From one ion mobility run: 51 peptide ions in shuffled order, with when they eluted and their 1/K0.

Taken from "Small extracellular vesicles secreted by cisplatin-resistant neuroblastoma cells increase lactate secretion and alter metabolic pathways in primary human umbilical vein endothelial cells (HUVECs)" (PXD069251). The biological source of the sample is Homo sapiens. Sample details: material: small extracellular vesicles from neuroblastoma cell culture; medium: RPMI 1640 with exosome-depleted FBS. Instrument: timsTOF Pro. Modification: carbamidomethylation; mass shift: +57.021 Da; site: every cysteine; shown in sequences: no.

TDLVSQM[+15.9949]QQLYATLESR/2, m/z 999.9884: 41.3 min, 1/K0 1.174
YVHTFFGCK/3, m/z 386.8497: 20.1 min, 1/K0 0.708
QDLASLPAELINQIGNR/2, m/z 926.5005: 52.9 min, 1/K0 1.102
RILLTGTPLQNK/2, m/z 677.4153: 25.7 min, 1/K0 0.979
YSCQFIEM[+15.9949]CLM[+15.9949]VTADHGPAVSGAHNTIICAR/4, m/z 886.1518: 38.5 min, 1/K0 1.067
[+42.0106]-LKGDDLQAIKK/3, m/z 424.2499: 16.8 min, 1/K0 0.748
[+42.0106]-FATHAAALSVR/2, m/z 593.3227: 28.3 min, 1/K0 0.923
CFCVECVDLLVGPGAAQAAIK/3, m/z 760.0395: 48.8 min, 1/K0 1.047
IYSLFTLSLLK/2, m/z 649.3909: 55.1 min, 1/K0 0.952
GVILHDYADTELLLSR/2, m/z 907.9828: 39.5 min, 1/K0 1.147
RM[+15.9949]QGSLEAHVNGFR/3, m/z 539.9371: 14.7 min, 1/K0 0.840
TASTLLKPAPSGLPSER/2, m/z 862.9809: 24.2 min, 1/K0 1.101
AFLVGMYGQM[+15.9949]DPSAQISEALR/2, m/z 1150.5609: 46.8 min, 1/K0 1.257
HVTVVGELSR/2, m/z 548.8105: 16.8 min, 1/K0 0.877
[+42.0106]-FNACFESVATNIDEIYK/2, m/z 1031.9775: 54.8 min, 1/K0 1.170
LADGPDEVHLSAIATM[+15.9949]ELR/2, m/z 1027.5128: 36.4 min, 1/K0 1.183
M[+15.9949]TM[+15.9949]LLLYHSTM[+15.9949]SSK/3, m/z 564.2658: 20.7 min, 1/K0 0.857
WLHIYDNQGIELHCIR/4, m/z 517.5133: 34.5 min, 1/K0 0.832
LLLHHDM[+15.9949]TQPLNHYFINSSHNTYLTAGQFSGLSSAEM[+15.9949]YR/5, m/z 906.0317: 37.6 min, 1/K0 1.113
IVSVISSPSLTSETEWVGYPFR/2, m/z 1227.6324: 52.5 min, 1/K0 1.287
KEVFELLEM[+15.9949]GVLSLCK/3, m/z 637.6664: 51.5 min, 1/K0 0.895
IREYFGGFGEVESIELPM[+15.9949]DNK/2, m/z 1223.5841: 42.5 min, 1/K0 1.255
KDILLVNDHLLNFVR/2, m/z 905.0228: 41.5 min, 1/K0 1.137
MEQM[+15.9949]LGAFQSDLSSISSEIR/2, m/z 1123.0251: 47.6 min, 1/K0 1.231
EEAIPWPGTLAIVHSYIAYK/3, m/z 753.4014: 51.8 min, 1/K0 1.066
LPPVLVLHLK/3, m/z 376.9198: 37.5 min, 1/K0 0.747
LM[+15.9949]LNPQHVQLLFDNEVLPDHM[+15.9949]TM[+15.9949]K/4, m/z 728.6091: 41.6 min, 1/K0 0.982
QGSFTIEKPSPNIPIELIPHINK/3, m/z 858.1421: 42.7 min, 1/K0 0.993
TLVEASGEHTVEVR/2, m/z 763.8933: 18.2 min, 1/K0 1.072
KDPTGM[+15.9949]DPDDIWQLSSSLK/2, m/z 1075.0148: 39.4 min, 1/K0 1.202
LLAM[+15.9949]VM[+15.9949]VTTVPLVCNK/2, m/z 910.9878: 40.1 min, 1/K0 1.128
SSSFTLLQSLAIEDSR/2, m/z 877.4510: 48.0 min, 1/K0 1.081
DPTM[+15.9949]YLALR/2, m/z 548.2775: 33.7 min, 1/K0 0.864
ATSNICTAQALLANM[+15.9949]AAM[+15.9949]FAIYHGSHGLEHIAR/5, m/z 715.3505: 43.5 min, 1/K0 0.933
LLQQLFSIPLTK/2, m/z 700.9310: 50.9 min, 1/K0 1.005
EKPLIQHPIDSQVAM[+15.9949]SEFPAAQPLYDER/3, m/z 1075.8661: 35.0 min, 1/K0 1.052
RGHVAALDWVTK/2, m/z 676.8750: 22.8 min, 1/K0 0.975
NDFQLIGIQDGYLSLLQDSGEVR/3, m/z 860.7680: 57.7 min, 1/K0 0.964
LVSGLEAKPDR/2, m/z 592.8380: 13.9 min, 1/K0 0.913
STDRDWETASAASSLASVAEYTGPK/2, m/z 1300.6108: 38.8 min, 1/K0 1.310
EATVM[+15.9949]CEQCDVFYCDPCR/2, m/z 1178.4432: 29.4 min, 1/K0 1.199
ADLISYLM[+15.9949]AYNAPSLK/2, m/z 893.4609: 49.5 min, 1/K0 1.101
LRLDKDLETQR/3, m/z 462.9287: 16.2 min, 1/K0 0.798
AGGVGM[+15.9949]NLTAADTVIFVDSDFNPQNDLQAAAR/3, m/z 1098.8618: 52.2 min, 1/K0 1.116
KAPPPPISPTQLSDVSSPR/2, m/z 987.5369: 27.3 min, 1/K0 1.151
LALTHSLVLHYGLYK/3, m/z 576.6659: 33.8 min, 1/K0 0.891
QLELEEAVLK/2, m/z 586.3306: 37.7 min, 1/K0 0.869
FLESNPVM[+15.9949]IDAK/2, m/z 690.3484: 29.5 min, 1/K0 0.977
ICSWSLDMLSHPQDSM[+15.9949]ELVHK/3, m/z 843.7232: 37.4 min, 1/K0 1.025
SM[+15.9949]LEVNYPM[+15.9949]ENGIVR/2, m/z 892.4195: 30.5 min, 1/K0 1.083
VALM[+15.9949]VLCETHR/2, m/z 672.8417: 23.0 min, 1/K0 0.983